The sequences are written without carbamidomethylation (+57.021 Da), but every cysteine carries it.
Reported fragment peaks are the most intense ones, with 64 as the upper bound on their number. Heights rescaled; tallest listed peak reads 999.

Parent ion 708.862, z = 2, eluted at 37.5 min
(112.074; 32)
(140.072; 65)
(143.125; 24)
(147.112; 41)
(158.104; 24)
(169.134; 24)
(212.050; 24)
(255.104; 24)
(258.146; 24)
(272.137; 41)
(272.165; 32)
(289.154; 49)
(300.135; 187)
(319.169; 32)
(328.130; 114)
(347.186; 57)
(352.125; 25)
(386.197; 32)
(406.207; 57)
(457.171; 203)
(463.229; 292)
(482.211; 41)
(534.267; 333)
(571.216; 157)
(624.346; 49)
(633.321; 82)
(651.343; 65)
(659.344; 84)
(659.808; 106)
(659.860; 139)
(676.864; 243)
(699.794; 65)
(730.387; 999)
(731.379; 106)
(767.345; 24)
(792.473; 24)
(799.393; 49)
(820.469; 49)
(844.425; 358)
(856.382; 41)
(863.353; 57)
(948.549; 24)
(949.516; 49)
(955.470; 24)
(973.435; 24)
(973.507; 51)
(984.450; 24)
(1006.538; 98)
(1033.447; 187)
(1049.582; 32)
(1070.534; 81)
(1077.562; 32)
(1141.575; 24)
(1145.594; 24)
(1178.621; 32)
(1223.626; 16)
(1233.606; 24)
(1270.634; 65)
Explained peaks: 147.112 [y1 +K]; 347.186 [y3 +AE]; 1145.594 [y11]; 651.343 [y12++ +R]; 272.137 [b2 +DR]; 624.346 [b6]; 386.197 [b7++ +M[Oxidation]]; 1070.534 [b10 +IAD]; 1141.575 [b11 +A]; 1270.634 [b12 +E]; 258.146 [y2-H2O]; 255.104 [b2-NH3]; 820.469 [b8-CH4SO]; 1006.538 [b10-CH4SO]; 676.864 [precursor-CH4SO++]
Likeliest peptide: DRPAIAM[Oxidation]IADAEK
Est. probability: 90%
Chemical formula: C59H101N17O21S; Calculated mass: 1415.7079 Da; Explained intensity: 17%; Residues the ladder does not order: P3-A6, I8-D10

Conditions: The sample is from Arabidopsis thaliana. The enzyme used for digestion was trypsin. MS used: TripleTOF 5600.